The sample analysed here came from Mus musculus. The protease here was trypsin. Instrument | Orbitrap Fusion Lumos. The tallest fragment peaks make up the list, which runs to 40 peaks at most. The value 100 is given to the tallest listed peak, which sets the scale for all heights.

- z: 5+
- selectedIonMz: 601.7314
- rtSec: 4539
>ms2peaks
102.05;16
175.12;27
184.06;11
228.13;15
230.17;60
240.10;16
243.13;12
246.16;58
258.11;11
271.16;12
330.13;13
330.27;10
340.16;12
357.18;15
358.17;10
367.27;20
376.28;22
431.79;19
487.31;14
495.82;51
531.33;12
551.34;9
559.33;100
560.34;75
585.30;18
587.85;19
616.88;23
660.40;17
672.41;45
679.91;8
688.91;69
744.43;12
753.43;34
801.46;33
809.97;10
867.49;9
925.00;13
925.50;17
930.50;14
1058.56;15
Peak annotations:
imm(E) 102.05
internal QV 228.13
tag ion 230.17
internal EQ-H2O 240.10
internal LE 243.13
internal EQ 258.11
b2-H2O^2+ 271.16
internal VDD 330.13
y2^2+ 367.27
y1 376.28
y3^2+ 431.79
y4-NH3^2+ 487.31
y4^2+ 495.82
a2 531.33
y5-H2O^2+ 551.34
b2 559.33
y5^2+ 560.34
y6^2+ 616.88
y7^2+ 660.40
b3 672.41
y8-H2O^2+ 679.91
y8^2+ 688.91
y9-H2O^2+ 744.43
y9^2+ 753.43
b4 801.46
y10^2+ 809.97
y11^2+ 867.49
y12^2+ 925.00
y12^2+ iso1 925.50
Proposed sequence: [+229.1629]-TK[+100.0160]LEQQVDDLEGSLEQEK[+229.1629]K[+229.1629] (90%)
Calculated monoisotopic mass: 3003.6221 Da
Precursor mass error: -0.5 ppm
Intensity explained: 79%
Bonds covered: 15 of 18
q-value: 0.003
Observed mass: 3003.621 Da